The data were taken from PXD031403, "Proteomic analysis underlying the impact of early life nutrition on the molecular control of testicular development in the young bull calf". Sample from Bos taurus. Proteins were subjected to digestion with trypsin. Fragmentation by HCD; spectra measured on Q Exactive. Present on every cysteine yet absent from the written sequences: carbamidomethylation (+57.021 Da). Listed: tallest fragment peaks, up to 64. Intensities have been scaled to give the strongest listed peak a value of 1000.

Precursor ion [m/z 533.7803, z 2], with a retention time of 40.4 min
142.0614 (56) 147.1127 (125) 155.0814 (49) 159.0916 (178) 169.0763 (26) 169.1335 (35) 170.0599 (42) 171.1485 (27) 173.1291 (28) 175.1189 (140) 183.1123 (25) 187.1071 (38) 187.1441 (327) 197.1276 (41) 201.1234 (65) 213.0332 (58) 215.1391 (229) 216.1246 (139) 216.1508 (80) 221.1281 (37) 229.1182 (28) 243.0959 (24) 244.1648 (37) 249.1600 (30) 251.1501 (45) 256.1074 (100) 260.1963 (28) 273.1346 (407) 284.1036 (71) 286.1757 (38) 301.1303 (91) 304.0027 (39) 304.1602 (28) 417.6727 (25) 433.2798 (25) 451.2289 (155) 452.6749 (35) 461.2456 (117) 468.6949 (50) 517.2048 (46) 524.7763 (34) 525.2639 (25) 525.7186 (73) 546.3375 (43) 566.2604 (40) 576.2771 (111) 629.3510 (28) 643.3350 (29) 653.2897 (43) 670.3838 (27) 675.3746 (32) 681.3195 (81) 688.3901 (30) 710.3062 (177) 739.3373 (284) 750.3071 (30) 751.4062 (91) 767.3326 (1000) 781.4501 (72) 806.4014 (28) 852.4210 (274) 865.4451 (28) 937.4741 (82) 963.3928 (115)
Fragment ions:
ion	m/z
y_1 +R	175.12
y_2 +E	304.16
y_6	739.34
y_7 +L	852.42
b_2 +TI	215.14
b_2-H2O	197.13
a_2	187.14
p-H2O^2	524.78
p-NH3^2	525.26
ID: TILQSGYER
Confidence in the match: probable
Other possibilities: -
Mods: none | Molecular formula: C46H75N13O16 | Calculated mass: 1065.5455 Da | Mass error: +0.5 ppm | Matched intensity: 23% | Cleavages seen: 4 of 8 | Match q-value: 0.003 | Measured neutral mass: 1065.546 Da | Residues the ladder does not order: T1-I2, Q4-Y7
Probably mixed in: NWGGSDFER [z=2] - b_2 301.13, y_3 451.23, y_4 566.26, y_5 653.29, y_6 710.31, y_7 767.33